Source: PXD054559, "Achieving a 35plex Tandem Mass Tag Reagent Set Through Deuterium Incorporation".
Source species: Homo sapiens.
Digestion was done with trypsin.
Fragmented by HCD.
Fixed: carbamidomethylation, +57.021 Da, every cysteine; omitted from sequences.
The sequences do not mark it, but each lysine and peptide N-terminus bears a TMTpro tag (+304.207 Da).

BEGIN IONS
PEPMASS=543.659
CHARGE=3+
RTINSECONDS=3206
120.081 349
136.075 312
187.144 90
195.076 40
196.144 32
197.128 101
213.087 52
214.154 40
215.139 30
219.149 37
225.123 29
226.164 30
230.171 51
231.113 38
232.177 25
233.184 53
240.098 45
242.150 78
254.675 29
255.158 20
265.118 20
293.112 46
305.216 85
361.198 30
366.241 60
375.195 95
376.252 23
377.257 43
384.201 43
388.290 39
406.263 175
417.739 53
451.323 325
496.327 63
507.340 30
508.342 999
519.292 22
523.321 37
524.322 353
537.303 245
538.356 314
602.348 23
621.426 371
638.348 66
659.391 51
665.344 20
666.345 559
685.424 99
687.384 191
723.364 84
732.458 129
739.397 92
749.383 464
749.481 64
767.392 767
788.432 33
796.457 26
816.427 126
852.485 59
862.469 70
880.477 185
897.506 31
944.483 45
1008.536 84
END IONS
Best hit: TMETLQLGK (0.90)
Molecular formula: C59[13C]14H127N13[15N]4O21S | Theoretical neutral mass: 1627.9464 Da | Cleavages seen: 8 of 8 | Species: Homo sapiens | Measured neutral mass: 1627.955 Da | Residues the ladder does not order: none
Interpreted peaks:
451.323 y1
226.164 y1^2+
508.342 y2
254.675 y2^2+
621.426 y3
749.481 y4
406.263 b1
537.303 b2
666.345 b3
767.392 b4
880.477 b5
1008.536 b6
732.458 y4-17
519.292 b2-18
749.383 b4-18
862.469 b5-18
638.348 a3
739.397 a4
852.485 a5
187.144 TL-28 internal
197.128 TL-18 internal
214.154 LQ-28 internal
215.139 TL internal
242.150 LQ internal
305.216 intact tag